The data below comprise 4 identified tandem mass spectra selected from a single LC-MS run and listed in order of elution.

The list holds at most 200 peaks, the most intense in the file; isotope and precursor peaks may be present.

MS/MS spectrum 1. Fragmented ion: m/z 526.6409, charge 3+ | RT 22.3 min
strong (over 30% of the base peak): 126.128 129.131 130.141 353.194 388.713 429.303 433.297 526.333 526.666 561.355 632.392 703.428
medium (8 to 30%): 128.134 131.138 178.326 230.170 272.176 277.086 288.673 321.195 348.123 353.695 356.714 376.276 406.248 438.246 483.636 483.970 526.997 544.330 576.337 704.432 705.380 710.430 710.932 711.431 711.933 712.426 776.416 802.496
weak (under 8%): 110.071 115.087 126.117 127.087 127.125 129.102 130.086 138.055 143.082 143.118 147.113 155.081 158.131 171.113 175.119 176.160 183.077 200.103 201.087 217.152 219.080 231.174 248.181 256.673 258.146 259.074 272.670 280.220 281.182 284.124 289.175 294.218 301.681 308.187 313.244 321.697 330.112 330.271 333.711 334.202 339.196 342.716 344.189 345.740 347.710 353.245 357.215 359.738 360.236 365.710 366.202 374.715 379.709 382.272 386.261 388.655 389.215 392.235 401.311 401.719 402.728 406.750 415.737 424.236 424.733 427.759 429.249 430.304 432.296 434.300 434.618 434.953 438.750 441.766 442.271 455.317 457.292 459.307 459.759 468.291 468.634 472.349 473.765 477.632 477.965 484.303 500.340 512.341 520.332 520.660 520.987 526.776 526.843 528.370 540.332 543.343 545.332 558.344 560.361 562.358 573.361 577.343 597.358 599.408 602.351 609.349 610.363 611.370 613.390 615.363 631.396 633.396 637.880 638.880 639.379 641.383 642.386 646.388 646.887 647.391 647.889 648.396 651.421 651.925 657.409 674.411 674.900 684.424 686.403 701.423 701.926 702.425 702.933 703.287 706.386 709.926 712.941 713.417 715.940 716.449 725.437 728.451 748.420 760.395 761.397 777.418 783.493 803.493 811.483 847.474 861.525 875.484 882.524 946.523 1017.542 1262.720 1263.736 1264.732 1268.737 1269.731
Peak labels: int AA-28 115.09 | tag reporter 126.12 | tag reporter 126.13 | tag reporter 127.13 | tag reporter 128.13 | tag reporter 129.13 | tag reporter 130.14 | tag reporter 131.14 | int AA 143.08 | int AV-28 143.12 | int AV 171.11 | int EA-18 183.08 | int AQ 200.10 | int EA 201.09 | y2(2+) 217.15 | int AM(ox) 219.08 | whole tag 230.17 | whole tag M+1 231.17 | int M(ox)E-18 259.07 | y3-17(2+) 272.67 | int M(ox)E 277.09 | y3(2+) 281.18 | b3(2+) 288.67 | b3(2+) M+1 289.18 | y4-17(2+) 308.19 | int AM(ox)E-18 330.11 | a1 330.27 | b4-18(2+) 344.19 | int AM(ox)E 348.12 | b4(2+) 353.19 | b4(2+) M+1 353.70 | y1 376.28 | b5-18(2+) 379.71 | b5(2+) 388.71 | b5(2+) M+1 389.22 | a2 401.31 | b2 429.30 | b2 M+1 430.30 | y2 433.30 | y2 M+1 434.30 | b6(2+) 438.25 | b6(2+) M+1 438.75 | b7(2+) 473.77 | b3-64 512.34 | y3-18 543.34 | y3-17 544.33 | y3-17 M+1 545.33 | y3 561.36 | y3 M+1 562.36 | b3 576.34 | b3 M+1 577.34 | y4-17 615.36 | y4 632.39 | y4 M+1 633.40 | b4-64 641.38 | b4-64 M+1 642.39 | y5-17 686.40 | y5 703.43 | y5 M+1 704.43 | b4 705.38 | b4 M+1 706.39 | a5 748.42 | b5 776.42 | b5 M+1 777.42 | y6 802.50 | y6 M+1 803.49 | b6-64 811.48 | b6 875.48 | b7-64 882.52 | b7 946.52
Candidates, best first:
- K(tmt)AM(ox)EAVAAQGK(tmt) 0.90
- (tmt)-KAM(ox)EAVAAQGK(tmt) 0.05
The fragments leave the site open.

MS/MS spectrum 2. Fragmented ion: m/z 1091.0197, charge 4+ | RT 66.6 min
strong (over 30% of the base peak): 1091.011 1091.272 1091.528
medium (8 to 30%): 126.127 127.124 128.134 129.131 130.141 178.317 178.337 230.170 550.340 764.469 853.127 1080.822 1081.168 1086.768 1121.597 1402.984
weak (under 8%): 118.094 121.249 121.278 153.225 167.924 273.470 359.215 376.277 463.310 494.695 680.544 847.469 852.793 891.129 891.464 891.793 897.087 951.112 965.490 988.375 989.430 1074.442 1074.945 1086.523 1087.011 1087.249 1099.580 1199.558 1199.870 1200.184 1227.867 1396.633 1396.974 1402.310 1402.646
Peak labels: tag reporter 126.13 | tag reporter 127.12 | tag reporter 128.13 | tag reporter 129.13 | tag reporter 130.14 | whole tag 230.17 | b1 359.22 | y1 376.28 | y2 463.31 | b6(2+) 494.70 | y3 550.34 | y5 764.47 | y18(3+) 852.79 | y18(3+) M+1 853.13 | y19(3+) 891.13 | y19(3+) M+1 891.46 | y19(3+) M+2 891.79 | b20(3+) 951.11 | b6 988.38 | prec-17(4+) 1086.52 | prec-17(4+) M+1 1086.77 | prec-17(4+) M+2 1087.01 | y8 1121.60 | b26(3+) 1199.56 | y10 1396.63
Candidates, best first:
- (tmt)-EC(cam)C(cam)HGDLLEC(cam)ADDRADLAK(tmt)YIC(cam)DNQDTISSK(tmt) with an M+1 precursor 0.90

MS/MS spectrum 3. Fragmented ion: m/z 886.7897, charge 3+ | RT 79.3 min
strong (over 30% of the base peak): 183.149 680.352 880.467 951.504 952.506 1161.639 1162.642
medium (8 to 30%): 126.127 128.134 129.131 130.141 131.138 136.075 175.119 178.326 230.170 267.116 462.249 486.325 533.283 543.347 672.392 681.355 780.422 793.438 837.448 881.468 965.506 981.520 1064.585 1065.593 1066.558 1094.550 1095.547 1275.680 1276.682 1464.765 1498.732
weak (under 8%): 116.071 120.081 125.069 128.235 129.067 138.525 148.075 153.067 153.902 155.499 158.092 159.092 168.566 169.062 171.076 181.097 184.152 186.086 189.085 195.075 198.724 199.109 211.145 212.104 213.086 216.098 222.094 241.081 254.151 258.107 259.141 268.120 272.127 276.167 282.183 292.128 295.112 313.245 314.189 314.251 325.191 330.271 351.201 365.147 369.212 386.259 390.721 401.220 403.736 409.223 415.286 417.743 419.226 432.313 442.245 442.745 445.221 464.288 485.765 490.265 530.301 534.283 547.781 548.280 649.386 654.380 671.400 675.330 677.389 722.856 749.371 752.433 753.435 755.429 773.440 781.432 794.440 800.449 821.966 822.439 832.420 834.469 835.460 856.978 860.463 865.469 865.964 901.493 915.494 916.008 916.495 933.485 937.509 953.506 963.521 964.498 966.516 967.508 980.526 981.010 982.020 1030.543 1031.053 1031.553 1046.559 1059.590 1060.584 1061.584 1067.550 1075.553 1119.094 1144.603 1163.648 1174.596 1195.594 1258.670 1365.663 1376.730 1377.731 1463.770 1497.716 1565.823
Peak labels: imm F 120.08 | tag reporter 126.13 | tag reporter 128.13 | tag reporter 129.13 | tag reporter 130.14 | tag reporter 131.14 | imm Y 136.08 | y1-17 158.09 | imm W 159.09 | int TS-18 171.08 | y1 175.12 | int PI-28 183.15 | int PI-28 M+1 184.15 | int GQ 186.09 | int TS 189.09 | int PI 211.15 | int NP 212.10 | int TN 216.10 | whole tag 230.17 | int QE 258.11 | y2-17 259.14 | a2 267.12 | a2 M+1 268.12 | y2 276.17 | int PIA 282.18 | int YQ 292.13 | b2 295.11 | int PIAS 369.21 | b4(2+) 390.72 | int K(tmt)G 415.29 | b5(2+) 419.23 | y3-17 445.22 | y3 462.25 | int QK(tmt) 486.33 | y4 533.28 | y4 M+1 534.28 | int QK(tmt)G 543.35 | b7(2+) 547.78 | b7(2+) M+1 548.28 | int YQK(tmt) 649.39 | int QK(tmt)GQ 671.40 | int K(tmt)GQE 672.39 | y5 680.35 | y5 M+1 681.36 | b11(2+) 749.37 | a4 752.43 | a4 M+1 753.44 | b4 780.42 | b4 M+1 781.43 | y6 793.44 | y6 M+1 794.44 | b5 837.45 | y7 880.47 | y7 M+1 881.47 | y8-18 933.49 | a6 937.51 | y8 951.50 | y8 M+1 952.51 | y8 M+2 953.51 | b6 965.51 | b6 M+1 966.52 | b16-18(2+) 981.01 | b16-18(2+) M+1 981.52 | b16-18(2+) M+2 982.02 | y9 1064.59 | y9 M+1 1065.59 | a7 1066.56 | b7 1094.55 | b7 M+1 1095.55 | y10-17 1144.60 | y10 1161.64 | y10 M+1 1162.64 | y10 M+2 1163.65 | b8 1195.59 | y11-17 1258.67 | y11 1275.68 | y11 M+1 1276.68 | b10-18 1365.66 | y12 1376.73 | y12 M+1 1377.73 | y13 1463.77 | y13 M+1 1464.77 | b11 1497.72 | b11 M+1 1498.73
Candidates, best first:
- MYQK(tmt)GQETSTNPIASIFAWTR 0.99

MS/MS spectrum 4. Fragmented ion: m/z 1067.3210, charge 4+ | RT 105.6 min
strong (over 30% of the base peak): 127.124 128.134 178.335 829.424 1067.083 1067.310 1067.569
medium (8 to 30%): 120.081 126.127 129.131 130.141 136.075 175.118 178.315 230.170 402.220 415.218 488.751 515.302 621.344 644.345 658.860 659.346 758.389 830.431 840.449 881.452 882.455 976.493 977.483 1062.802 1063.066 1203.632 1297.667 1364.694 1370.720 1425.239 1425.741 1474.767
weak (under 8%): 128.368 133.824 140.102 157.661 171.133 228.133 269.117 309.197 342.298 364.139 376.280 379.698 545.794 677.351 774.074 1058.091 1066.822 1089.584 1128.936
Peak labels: imm F 120.08 | tag reporter 126.13 | tag reporter 127.12 | tag reporter 128.13 | tag reporter 129.13 | tag reporter 130.14 | imm Y 136.08 | whole tag 230.17 | y1 376.28 | b2 402.22 | b3 515.30 | b4 644.35 | b5 758.39 | b6 829.42 | b6 M+1 830.43 | b7 976.49 | b8 1089.58 | b9 1203.63 | y10 1474.77
Candidates, best first:
- (tmt)-GDLENAFLNLVQC(cam)IQNK(tmt)PLYFADRLYDSMK(tmt) with an M+3 precursor 0.85
- other 0.15

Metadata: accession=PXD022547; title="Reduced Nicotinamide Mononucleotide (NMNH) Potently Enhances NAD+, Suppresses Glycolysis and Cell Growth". The sample originates from Homo sapiens. For digestion, trypsin was used. Instrument = Orbitrap Fusion Lumos; fragmentation = HCD.